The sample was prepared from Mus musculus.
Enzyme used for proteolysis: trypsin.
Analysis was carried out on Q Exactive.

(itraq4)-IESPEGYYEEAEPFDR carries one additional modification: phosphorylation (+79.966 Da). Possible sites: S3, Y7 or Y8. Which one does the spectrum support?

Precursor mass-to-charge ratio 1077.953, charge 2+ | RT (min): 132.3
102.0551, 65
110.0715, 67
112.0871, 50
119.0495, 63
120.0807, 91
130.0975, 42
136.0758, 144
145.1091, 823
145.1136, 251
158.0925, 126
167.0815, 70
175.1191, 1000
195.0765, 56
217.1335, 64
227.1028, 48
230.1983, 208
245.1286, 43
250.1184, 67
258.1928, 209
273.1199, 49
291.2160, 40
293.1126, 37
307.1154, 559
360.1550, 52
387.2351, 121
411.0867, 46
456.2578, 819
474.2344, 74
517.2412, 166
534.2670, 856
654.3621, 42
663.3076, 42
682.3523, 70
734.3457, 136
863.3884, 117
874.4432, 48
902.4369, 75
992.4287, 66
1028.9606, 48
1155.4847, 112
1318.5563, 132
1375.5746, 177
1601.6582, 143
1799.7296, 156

The observation of y10 at 1318.5563, y11 at 1375.5746 and y13 at 1601.6582 is consistent with S3 and inconsistent with Y7. The fragment evidence, y10 at 1318.5563, y11 at 1375.5746 and y13 at 1601.6582, agrees with S3 but not with Y8. It sits on S3: (itraq4)-IES(ph)PEGYYEEAEPFDR.

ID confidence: 0.99
Peak assignments: 102.0551 imm(E), 112.0871 imm(R-NH3), 120.0807 imm(F), 136.0758 imm(Y), 145.1091 cleaved tag, 158.0925 y1-NH3, 175.1191 y1, 217.1335 int(PF-CO), 227.1028 int(PE), 230.1983 a1, 245.1286 int(PF), 258.1928 b1, 273.1199 y2-NH3, 293.1126 int(YE), 360.1550 int(PFD), 387.2351 b2, 456.2578 b3-H3PO4, 517.2412 y4-NH3, 534.2670 y4, 663.3076 y5, 682.3523 b5-H3PO4, 734.3457 y6, 863.3884 y7, 902.4369 b7-H3PO4, 992.4287 y8, 1028.9606 prec-H3PO4 2+, 1155.4847 y9, 1318.5563 y10, 1375.5746 y11, 1601.6582 y13, 1799.7296 y15-H3PO4